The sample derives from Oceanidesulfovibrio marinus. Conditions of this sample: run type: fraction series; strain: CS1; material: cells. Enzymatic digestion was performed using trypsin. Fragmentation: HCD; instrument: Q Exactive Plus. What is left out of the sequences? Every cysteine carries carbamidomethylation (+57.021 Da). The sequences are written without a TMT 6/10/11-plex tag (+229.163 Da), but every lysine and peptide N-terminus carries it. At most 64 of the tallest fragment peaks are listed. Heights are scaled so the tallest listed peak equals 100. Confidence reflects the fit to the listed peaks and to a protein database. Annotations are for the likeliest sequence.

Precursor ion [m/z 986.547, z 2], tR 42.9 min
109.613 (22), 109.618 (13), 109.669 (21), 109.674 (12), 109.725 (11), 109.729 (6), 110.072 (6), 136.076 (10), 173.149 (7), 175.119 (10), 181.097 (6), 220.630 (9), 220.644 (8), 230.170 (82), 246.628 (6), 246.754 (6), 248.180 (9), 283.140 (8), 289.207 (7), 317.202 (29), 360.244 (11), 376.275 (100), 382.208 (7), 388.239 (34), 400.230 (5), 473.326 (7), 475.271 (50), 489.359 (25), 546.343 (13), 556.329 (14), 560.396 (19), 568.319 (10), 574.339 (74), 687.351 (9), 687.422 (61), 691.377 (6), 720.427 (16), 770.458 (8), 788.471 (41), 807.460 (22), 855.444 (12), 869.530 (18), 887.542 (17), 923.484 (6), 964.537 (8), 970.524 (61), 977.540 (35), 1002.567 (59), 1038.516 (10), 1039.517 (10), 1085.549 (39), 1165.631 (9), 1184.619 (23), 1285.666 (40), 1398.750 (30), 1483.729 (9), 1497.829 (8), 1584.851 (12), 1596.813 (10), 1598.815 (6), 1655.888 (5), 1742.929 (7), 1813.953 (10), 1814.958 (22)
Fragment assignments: 136.076 Imm-Y, 230.170 intact tag, 289.207 a1, 317.202 b1, 360.244 a2, 376.275 y1, 388.239 b2, 475.271 b3, 489.359 y2, 546.343 a4, 556.329 b4-H2O, 560.396 y3, 574.339 b4, 687.422 b5, 720.427 y4, 770.458 b6-H2O, 788.471 b6, 807.460 y5, 869.530 b7-H2O, 887.542 b7, 970.524 y6, 977.540 p-H2O(2+), 1002.567 b8, 1085.549 y7, 1165.631 b9, 1184.619 y8, 1285.666 y9, 1398.750 y10, 1483.729 b12, 1497.829 y11, 1584.851 y12, 1596.813 b13, 1655.888 y13
Possible peptides:
* SASVLTVDYSCALK - almost certain
Formula: C81[13C]8H148N18[15N]2O27S
Calculated mass: 1971.0753 Da
Bonds covered: 13 of 13
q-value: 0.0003
Precursor neutral mass: 1971.079 Da
Order not fixed by the main ion series: none